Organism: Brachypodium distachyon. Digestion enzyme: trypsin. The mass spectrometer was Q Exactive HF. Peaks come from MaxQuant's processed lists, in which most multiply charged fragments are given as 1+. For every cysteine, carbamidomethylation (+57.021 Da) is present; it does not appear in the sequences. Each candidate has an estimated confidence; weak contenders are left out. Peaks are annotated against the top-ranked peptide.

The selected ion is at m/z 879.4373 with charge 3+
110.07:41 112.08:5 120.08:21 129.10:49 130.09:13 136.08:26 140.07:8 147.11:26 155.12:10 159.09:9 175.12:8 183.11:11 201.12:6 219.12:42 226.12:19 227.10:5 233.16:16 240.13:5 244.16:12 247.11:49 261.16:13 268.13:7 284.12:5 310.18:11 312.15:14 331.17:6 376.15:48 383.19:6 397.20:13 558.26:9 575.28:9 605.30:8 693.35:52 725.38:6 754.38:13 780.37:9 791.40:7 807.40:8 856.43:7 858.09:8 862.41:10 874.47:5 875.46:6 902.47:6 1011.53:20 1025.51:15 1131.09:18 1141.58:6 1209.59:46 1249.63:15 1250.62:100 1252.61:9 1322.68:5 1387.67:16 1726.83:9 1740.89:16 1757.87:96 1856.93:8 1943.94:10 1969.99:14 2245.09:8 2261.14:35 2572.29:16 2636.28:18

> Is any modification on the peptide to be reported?
Yes, the peptide is modified: oxidation on M1.

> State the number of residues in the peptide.
Length: 24 residues.

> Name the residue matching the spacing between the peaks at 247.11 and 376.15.
The step is 129.04; glutamate (E) has residue mass 129.04 and matches it.

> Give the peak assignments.
147.11	y1 +K
310.18	y2 +Y
397.20	y3 +S
693.35	y7
807.40	y8 +N
1025.51	y10 +FA
1250.62	y12 +PQ
1387.67	y13 +H
1856.93	y17
1969.99	y18 +L
2261.14	y21 +PGH
1131.09	y21 2+
247.11	b2 +M[Oxidation]V
376.15	b3 +E
780.37	b7
1249.63	b11
1943.94	b17
129.10	y1-H2O
130.09	y1-NH3
183.11	b2-CH4SO
312.15	b3-CH4SO
1322.68	b12-CH4SO
1740.89	b15-H2O
219.12	a2
2636.28	parent
226.12	int PQ
227.10	int EP
284.12	int EPG
383.19	int VEPG
558.26	int PQFAN
110.07	imm. H
120.08	imm. F
136.08	imm. Y

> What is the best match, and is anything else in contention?
M[Oxidation]VEPGHLDQLLHPQFANPGAASYK
P(correct): 99%
Lower-ranked matches: n/a

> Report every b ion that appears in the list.
b2, b3, b7, b11 and b17.

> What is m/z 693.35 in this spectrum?
The identity of the m/z 693.35 peak is y7: the last 7 residues (PGAASYK), charge 1+.